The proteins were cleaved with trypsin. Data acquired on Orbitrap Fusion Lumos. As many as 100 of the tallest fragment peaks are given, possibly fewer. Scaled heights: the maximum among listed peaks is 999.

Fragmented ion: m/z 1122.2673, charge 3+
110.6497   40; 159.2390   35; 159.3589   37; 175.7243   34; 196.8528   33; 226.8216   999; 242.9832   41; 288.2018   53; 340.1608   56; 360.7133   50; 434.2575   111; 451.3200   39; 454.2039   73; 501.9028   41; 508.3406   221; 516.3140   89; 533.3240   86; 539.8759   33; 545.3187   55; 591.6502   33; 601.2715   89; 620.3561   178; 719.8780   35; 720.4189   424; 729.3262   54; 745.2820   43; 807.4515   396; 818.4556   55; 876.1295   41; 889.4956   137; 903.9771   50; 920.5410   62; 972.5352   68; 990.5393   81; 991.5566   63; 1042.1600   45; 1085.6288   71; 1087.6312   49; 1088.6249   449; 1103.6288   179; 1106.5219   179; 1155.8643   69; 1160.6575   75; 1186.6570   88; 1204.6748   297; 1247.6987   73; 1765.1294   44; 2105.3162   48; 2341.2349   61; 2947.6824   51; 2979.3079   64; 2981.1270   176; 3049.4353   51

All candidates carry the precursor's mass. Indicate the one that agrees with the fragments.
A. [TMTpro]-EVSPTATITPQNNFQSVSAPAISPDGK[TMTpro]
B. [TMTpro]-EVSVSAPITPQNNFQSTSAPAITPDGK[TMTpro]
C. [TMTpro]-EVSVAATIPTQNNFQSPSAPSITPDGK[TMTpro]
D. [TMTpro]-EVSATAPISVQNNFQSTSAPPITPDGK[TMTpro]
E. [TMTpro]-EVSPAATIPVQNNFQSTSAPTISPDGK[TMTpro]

(A)

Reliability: 99%
Annotated peaks:
  340.1608 PQN internal
  360.7133 y4++
  434.2575 b1
  451.3200 y1
  454.2039 PQNN internal
  508.3406 y2
  533.3240 b2
  601.2715 PQNNF internal
  620.3561 b3
  720.4189 y4
  729.3262 PQNNFQ internal
  807.4515 y5
  818.4556 b5
  889.4956 b6
  920.5410 y6
  972.5352 b7-H2O
  990.5393 b7
  1088.6249 y8
  1103.6288 b8
  1186.6570 b9-H2O
  1204.6748 b9